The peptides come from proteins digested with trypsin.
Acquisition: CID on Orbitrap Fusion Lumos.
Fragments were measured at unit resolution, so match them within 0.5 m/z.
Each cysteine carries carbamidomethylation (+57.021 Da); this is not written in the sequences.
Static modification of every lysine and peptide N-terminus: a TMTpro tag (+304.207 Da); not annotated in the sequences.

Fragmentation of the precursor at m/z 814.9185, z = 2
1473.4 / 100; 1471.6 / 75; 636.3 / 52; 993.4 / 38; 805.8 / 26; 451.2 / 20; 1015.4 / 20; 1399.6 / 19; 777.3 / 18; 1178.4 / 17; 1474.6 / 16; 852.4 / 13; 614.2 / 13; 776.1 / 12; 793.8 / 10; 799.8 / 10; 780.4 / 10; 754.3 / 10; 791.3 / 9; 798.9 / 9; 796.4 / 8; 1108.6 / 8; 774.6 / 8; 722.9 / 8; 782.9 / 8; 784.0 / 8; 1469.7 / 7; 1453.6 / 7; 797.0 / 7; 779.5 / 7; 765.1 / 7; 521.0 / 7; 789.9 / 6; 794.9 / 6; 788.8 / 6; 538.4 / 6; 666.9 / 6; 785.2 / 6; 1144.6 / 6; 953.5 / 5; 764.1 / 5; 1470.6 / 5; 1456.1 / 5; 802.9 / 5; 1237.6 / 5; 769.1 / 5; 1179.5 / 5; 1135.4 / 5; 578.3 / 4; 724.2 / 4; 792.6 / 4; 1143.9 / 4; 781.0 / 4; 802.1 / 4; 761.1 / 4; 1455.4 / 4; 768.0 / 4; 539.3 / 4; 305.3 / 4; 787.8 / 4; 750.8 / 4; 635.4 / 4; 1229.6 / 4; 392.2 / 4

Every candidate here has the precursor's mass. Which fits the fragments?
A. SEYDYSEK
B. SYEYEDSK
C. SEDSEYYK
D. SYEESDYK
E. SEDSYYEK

Option C, SEDSEYYK. In terms of matched b and y ions, the counts are 8 for A, 6 for B, 13 for C, 6 for D and 9 for E.

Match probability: 99%
Annotated peaks:
| m/z | ion |
|---|---|
| 451.2 | y(1) |
| 614.2 | y(2) |
| 777.3 | y(3) |
| 993.4 | y(5) |
| 1237.6 | y(7) |
| 392.2 | b(1) |
| 521.0 | b(2) |
| 636.3 | b(3) |
| 852.4 | b(5) |
| 1015.4 | b(6) |
| 1178.4 | b(7) |
| 805.8 | prec-18(2+) |
| 1179.5 | b(7)+i |